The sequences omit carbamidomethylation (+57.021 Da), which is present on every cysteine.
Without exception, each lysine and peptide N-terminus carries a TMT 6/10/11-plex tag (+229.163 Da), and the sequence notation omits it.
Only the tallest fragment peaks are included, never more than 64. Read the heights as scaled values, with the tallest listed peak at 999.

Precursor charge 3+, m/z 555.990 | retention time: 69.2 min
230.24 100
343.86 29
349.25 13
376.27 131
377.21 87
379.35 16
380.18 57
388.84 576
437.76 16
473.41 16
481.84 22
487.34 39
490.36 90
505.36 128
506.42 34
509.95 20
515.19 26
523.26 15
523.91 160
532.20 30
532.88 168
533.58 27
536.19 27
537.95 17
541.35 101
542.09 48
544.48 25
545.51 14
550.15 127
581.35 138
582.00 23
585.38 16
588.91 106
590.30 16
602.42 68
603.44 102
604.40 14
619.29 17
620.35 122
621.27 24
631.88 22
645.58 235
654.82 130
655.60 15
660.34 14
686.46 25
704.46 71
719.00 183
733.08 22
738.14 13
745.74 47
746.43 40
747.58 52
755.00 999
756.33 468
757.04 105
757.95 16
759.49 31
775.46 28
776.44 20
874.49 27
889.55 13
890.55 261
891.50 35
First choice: FILTADRDEK
Estimated probability: 99%
Mods: only the fixed ones
Chemical formula: C69[13C]8H126N16[15N]2O22
Explained intensity: 33%
Backbone bonds with an ion: 9 of 9
Protein match: tRNA (guanine-N(7)-)-methyltransferase non-catalytic subunit WDR4 (WDR4, P57081)
Organism: Homo sapiens
Order not fixed by the main ion series: none
Interpreted peaks:
* 376.27 = y1
* 505.36 = y2
* 620.35 = y3
* 481.84 = y6^2+
* 532.20 = y7^2+
* 588.91 = y8^2+
* 645.58 = y9^2+
* 490.36 = b2
* 603.44 = b3
* 704.46 = b4
* 775.46 = b5
* 890.55 = b6
* 581.35 = b8^2+
* 487.34 = y2-H2O
* 602.42 = y3-H2O
* 759.49 = y4-NH3
* 874.49 = y5-NH3
* 686.46 = b4-H2O
* 550.15 = parent-H2O^3+
* 506.42 = y2 M+1
* 604.40 = b3 M+1
* 621.27 = y3 M+1

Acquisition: Sampled organism(s): Homo sapiens. Experimental condition: fraction: 17. Proteins were subjected to digestion with trypsin. How were the spectra acquired? On Orbitrap Fusion Lumos, using CID. Fragments were measured at unit resolution, so match them within 0.5 m/z.